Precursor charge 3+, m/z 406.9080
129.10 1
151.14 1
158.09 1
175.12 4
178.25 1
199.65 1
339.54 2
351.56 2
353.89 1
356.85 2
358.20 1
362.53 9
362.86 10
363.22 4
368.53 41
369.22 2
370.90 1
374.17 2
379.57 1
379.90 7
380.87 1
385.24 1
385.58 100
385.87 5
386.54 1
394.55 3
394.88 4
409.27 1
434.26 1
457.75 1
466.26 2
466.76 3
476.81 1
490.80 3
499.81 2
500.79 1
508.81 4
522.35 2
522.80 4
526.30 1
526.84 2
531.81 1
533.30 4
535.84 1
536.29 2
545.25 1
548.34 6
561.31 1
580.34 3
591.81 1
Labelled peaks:
  158.09 y1-NH3
  175.12 y1
  385.58 precursor-CH4SO 3+
  409.27 b3-NH3
  457.75 b8-NH3 2+
  466.26 b8 2+
  499.81 y9-CH4SO 2+
  522.35 b4-NH3
  522.80 b9 2+
  531.81 y9 2+
  533.30 y5
Possible identities:
1. RRILM[+15.9949]GSTLR [very likely, 90%]
PTMs: oxidation on M5
Formula: C50H95N19O14S
Theoretical neutral mass: 1217.7027 Da
Share of listed intensity explained: 47%
Measured neutral mass: 1217.702 Da

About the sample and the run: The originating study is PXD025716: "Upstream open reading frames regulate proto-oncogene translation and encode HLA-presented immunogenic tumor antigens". This one is from Homo sapiens. The sample: material: CD34-enriched hematopoietic progenitor cells from mobilized blood; clinical group: benign (no hematological malignancy); extract: HLA class I peptides (W6/32 immunoaffinity); method: nano-LC-MS/MS, Orbitrap Fusion Lumos, CID, positive. The peptides under study were measured in the absence of a protease digestion step. Precursor fragmentation: CID.